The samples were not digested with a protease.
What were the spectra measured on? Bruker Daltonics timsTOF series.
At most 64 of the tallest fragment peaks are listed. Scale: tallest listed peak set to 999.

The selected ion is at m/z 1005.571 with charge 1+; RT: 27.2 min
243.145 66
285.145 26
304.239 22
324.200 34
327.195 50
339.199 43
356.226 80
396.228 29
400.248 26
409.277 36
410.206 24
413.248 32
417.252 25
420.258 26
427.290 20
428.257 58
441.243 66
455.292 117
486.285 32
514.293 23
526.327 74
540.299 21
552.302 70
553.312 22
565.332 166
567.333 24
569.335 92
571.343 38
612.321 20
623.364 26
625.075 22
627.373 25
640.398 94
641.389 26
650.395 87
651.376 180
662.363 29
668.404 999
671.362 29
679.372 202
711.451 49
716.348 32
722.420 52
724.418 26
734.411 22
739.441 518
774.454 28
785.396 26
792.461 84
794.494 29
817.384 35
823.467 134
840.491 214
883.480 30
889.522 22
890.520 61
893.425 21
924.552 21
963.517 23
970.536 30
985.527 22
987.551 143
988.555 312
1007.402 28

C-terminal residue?
Phenylalanine (F)

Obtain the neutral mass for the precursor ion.
1004.564 Da, where the mass equals 1 times (m/z − 1.00728).

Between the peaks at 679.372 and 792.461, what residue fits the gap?
The gap is 113.089, which matches leucine or isoleucine (L/I), residue mass 113.084.

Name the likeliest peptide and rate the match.
NVINKVATF, 0.99

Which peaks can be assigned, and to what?
668.40	b6
739.44	b7
988.56	prec-NH3
840.49	b8
679.37	y6
651.38	b6-NH3
565.33	y5
987.55	prec-H2O
823.47	b8-NH3
455.29	VINK internal
569.34	b5
650.40	b6-H2O
792.46	y7
356.23	INK internal
552.30	b5-NH3
441.24	b4
243.15	NK internal
722.42	b7-NH3
327.20	b3
711.45	a7
413.25	a4
774.45	y7-H2O
400.25	KVAT internal
553.31	b5-NH3 iso1

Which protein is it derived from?
E3 ubiquitin-protein ligase UBR1 (UBR1, Q8IWV7), residues 802 to 810.

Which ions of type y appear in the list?
y5, y6 and y7.